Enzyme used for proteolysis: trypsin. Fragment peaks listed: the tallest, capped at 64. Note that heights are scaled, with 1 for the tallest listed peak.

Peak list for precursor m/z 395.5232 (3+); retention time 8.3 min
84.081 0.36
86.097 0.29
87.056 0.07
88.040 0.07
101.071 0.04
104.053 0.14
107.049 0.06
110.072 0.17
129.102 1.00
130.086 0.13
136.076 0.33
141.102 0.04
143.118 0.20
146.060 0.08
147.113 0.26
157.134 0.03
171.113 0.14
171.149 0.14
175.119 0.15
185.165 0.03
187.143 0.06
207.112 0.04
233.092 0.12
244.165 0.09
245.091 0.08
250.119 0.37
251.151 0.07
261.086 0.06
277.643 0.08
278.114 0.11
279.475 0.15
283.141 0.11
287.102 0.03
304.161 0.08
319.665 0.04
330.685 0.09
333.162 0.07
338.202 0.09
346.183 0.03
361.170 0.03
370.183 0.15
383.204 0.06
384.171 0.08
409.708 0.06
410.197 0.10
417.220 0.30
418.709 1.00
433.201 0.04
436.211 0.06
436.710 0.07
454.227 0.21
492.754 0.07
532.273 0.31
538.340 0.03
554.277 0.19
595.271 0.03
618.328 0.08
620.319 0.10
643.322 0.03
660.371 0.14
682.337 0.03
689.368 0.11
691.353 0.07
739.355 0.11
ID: NYAPGQHGQGR [99%]
PTMs: none | Molecular formula: C49H73N19O16 | Monoisotopic mass: 1183.5483 Da | Error: -0.4 ppm | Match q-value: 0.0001 | Neutral mass: 1183.548 Da | Order taken from the database: N1-Y2, G8-G10
Ion assignments: 87.056 (a1); 101.071 (imm. Q); 110.072 (imm. H); 136.076 (imm. Y); 175.119 (y1); 250.119 (a2); 261.086 (b2-NH3); 277.643 (y5++); 278.114 (b2); 279.475 (y8+++); 283.141 (PGQ internal); 333.162 (y6-NH3++); 370.183 (y7++); 410.197 (y8-NH3++); 417.220 (y4); 418.709 (y8++); 454.227 (y9++); 554.277 (y5); 682.337 (y6); 739.355 (y7)